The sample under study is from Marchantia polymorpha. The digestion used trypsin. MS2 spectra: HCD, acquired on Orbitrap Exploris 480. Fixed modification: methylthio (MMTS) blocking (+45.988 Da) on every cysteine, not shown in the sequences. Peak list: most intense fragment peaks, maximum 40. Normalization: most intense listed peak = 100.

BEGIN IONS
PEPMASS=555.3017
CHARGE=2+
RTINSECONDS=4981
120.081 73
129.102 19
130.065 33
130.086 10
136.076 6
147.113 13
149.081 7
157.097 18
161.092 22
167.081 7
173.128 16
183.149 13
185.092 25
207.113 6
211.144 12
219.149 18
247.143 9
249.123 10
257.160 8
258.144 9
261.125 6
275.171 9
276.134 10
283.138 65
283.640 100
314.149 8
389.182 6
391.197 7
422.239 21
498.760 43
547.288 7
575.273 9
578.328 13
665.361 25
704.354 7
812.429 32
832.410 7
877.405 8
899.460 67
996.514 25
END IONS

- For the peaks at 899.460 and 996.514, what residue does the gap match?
  Gap of 97.054 observed, consistent with residue mass 97.053 for proline (P).

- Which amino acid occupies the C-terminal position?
  Lysine, symbol K.

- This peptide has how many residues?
  Number of residues: 10.

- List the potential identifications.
  IPSFSGVFQK
Estimated probability: 0.99

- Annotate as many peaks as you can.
  y(1) (147.113); y(2) (275.171); y(3) (422.239); y(5) (578.328); y(6) (665.361); y(7) (812.429); y(8) (899.460); y(9) (996.514); y(9)(2+) (498.760); b(2) (211.144); y(1)-H2O (129.102); y(1)-NH3 (130.086); y(2)-H2O (257.160); y(2)-NH3 (258.144); a(2) (183.149); GV internal (157.097); PS-H2O internal (167.081); PS internal (185.092); VF-CO internal (219.149); VF internal (247.143); FQ internal (276.134); FSGV internal (391.197); immonium F (120.081)

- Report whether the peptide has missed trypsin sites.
  Zero missed sites.